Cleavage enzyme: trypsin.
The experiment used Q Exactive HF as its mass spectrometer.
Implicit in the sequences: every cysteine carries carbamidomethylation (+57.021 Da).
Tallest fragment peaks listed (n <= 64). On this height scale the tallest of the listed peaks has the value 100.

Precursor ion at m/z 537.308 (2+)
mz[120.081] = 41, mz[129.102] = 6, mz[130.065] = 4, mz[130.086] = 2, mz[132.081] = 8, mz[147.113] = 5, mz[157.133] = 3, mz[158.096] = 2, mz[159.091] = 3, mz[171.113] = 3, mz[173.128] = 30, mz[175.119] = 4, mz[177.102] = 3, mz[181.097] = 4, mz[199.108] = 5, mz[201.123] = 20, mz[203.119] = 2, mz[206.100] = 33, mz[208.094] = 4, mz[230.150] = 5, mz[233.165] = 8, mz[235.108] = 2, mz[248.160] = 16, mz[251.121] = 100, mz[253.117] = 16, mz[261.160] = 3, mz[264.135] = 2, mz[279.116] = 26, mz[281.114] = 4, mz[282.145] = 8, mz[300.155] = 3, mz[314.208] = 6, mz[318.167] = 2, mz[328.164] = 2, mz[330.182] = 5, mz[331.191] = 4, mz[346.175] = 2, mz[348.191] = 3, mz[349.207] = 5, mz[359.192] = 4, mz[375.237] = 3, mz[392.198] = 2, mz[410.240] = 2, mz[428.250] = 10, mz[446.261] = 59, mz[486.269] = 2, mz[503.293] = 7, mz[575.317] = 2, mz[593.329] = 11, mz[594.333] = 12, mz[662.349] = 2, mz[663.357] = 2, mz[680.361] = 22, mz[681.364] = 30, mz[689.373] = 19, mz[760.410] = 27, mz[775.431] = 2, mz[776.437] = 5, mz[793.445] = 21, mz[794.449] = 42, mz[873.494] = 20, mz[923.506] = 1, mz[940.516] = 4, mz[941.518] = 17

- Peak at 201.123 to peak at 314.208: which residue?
  The separation is 113.085, consistent with leucine or isoleucine (L/I) at residue mass 113.084.

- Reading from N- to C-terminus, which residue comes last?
  Residue: arginine (R).

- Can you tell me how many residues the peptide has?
  Residues: 9.

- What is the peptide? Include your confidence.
  SLLAWQSLR [very strong, 99%]

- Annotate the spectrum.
  imm(W) 159.091 | a2 173.128 | y1 175.119 | b2 201.123 | b3 314.208 | y3 375.237 | y7-H2O^2 428.250 | y4-NH3 486.269 | y4 503.293 | y5 689.373 | y6 760.410 | y7 873.494

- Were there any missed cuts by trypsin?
  No missed sites.

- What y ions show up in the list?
  y1, y3, y4, y5, y6 and y7.